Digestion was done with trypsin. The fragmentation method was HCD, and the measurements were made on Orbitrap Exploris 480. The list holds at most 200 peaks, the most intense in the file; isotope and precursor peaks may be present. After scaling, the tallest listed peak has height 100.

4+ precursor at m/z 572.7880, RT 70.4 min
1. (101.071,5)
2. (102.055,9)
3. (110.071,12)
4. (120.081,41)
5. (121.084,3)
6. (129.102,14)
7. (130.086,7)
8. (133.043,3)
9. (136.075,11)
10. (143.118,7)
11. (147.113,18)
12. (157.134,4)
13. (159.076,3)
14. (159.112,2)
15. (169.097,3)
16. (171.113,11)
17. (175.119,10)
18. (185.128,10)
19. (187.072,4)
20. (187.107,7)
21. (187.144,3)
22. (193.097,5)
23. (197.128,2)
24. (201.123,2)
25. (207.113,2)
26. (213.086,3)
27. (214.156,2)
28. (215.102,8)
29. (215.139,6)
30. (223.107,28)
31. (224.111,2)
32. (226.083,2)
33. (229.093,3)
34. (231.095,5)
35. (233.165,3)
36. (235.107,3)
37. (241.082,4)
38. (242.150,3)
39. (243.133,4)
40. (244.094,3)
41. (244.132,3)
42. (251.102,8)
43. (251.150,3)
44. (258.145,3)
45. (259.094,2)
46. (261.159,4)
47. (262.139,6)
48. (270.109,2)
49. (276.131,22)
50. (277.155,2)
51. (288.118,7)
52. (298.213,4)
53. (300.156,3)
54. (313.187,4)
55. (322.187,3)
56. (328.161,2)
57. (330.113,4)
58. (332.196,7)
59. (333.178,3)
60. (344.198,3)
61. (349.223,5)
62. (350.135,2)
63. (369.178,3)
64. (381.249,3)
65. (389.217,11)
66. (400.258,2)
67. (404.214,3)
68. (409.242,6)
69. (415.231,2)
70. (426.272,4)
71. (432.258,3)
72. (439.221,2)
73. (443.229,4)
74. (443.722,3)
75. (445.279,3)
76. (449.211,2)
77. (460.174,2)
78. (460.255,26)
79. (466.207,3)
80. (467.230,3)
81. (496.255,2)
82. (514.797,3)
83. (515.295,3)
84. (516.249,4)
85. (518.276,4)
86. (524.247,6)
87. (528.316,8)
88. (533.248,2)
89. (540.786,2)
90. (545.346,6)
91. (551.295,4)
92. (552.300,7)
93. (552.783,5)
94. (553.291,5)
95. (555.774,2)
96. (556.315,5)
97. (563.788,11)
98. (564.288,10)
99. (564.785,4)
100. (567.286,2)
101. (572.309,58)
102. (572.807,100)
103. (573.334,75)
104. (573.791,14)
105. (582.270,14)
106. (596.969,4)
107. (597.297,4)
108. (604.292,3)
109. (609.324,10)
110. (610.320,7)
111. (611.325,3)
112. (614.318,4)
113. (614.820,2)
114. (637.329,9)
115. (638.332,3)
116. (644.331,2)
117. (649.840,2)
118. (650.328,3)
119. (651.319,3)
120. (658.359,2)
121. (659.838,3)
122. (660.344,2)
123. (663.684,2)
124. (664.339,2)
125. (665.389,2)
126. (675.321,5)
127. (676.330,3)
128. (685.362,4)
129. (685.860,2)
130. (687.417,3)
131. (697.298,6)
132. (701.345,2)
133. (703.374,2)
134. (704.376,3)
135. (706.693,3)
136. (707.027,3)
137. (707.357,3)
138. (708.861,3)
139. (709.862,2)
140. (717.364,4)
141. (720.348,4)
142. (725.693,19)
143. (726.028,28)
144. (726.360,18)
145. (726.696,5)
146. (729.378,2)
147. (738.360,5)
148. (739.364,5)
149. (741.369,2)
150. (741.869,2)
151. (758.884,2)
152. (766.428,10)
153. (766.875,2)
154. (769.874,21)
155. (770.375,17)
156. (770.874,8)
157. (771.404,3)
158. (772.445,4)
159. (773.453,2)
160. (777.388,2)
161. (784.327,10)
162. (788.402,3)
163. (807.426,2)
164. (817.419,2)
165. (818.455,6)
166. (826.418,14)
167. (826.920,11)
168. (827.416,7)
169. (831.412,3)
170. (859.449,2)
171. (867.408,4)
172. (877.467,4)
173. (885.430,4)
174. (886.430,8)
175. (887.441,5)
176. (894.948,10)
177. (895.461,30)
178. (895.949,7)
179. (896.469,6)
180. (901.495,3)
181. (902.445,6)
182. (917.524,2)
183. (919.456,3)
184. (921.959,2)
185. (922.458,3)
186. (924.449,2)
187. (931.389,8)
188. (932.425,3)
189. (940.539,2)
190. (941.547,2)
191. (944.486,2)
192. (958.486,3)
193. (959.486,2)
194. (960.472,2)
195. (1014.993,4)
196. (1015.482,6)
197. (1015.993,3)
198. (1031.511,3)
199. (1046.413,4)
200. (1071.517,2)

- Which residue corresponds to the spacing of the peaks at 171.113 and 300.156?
  The residue matching the gap of 129.043 is glutamate (E), residue mass 129.043.

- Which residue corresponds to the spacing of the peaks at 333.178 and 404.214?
  The spacing comes out at 71.036. That corresponds to alanine (A), residue mass 71.037.

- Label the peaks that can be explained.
  y1 (147.113), y2 (262.139), y3 (333.178), y4 (404.214), y10^2 (552.783), y12^2 (659.838), y13^2 (741.369), y14^2 (769.874), y15^2 (826.418), y16^2 (894.948), y16^3 (596.969), y17^2 (944.486), y19^3 (706.693), y20^3 (725.693), b2 (171.113), b3 (300.156), b6 (637.329), b8 (807.426), b16^2 (886.430), b20^2 (1071.517), y1-H2O (129.102), y1-NH3 (130.086), y2-H2O (244.132), y9-H2O (958.486), y12-NH3^2 (651.319), y15-H2O^2 (817.419), a2 (143.118), internal-GET-H2O (270.109), internal-GET (288.118), Q immonium (101.071), E immonium (102.055), H immonium (110.071), Y immonium (136.075), b6 isotope (638.332), y12^2 isotope (660.344), y19^3 isotope (707.027), y19^3 2nd isotope (707.357), y20^3 isotope (726.028), y20^3 2nd isotope (726.360), y20^3 3rd isotope (726.696), y13^2 isotope (741.869), y14^2 isotope (770.375), y14^2 2nd isotope (770.874), y15^2 isotope (826.920), y15^2 2nd isotope (827.416), y9-H2O isotope (959.486)

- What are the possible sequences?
  IGETVHLGYVDQSRDTLAADK
Match confidence: 90%

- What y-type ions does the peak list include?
  y1, y2, y3, y4, y10, y12, y13, y14, y15, y16, y17, y19 and y20.